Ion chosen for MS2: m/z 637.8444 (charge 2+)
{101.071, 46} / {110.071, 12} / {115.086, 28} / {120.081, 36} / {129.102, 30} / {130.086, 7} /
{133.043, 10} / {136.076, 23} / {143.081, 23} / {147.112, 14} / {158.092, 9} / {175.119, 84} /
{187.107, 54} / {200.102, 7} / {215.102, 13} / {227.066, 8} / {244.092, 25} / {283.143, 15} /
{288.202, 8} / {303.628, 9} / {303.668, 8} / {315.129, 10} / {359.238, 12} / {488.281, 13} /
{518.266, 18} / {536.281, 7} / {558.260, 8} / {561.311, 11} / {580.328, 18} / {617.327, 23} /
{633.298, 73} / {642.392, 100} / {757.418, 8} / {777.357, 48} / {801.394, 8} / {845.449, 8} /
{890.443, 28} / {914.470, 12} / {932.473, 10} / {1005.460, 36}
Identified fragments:
175.119 → y1 +R
642.392 → y5
757.418 → y6 +D
580.328 → y9 2+ +VFR
215.102 → b2 +DV
518.266 → b4 +FR
633.298 → b5 +D
801.394 → b7 +PA
914.470 → b8 +L
158.092 → y1-NH3
187.107 → a2
120.081 → immonium F
Interpretation: DVFRDPALK[Carboxymethyl]R
Conf.: 75%
Competing matches: -

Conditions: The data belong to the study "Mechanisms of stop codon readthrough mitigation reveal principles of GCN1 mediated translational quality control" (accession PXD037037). Species in the dataset: Caenorhabditis elegans and Homo sapiens. Protease: trypsin. Spectra were acquired by HCD fragmentation; the instrument was Q Exactive HF.